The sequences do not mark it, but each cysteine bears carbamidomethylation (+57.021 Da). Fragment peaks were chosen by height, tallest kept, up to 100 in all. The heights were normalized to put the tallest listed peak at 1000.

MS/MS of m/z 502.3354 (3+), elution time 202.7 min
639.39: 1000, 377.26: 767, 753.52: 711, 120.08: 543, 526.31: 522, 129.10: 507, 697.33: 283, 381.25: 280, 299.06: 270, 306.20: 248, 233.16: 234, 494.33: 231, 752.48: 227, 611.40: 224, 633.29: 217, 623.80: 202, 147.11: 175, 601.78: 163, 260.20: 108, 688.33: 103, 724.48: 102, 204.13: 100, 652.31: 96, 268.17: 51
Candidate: VRVNGILPGLLILK
Match probability: 90%
Chemical formula: C71H129N19O16
Theoretical neutral mass: 1503.9865 Da
Precursor error: -1.4 ppm
Explained intensity: 74%
Bonds covered: 5 of 13
Organism: Pseudomonas putida
Neutral mass: 1503.984 Da
Ions assigned: b2-NH3^2 (120.08), y1-H2O (129.10), y1 (147.11), y2 (260.20), internal LPG (268.17), y7^2 (377.26), internal GILP (381.25), internal PGLLI (494.33), b5 (526.31), a6 (611.40), b6 (639.39), a7 (724.48), b7 (752.48), y7 (753.52)

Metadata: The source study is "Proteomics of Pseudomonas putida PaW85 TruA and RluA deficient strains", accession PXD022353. Source organism: Pseudomonas putida KT2440. Experimental condition: strain: PaW85 (KT2440 isogenic); material: whole cells; genotype: rluA deletion; medium: M9 glucose + casamino acids; time: mid-log phase. Proteins were proteolysed with trypsin. Data acquired on LTQ Orbitrap XL.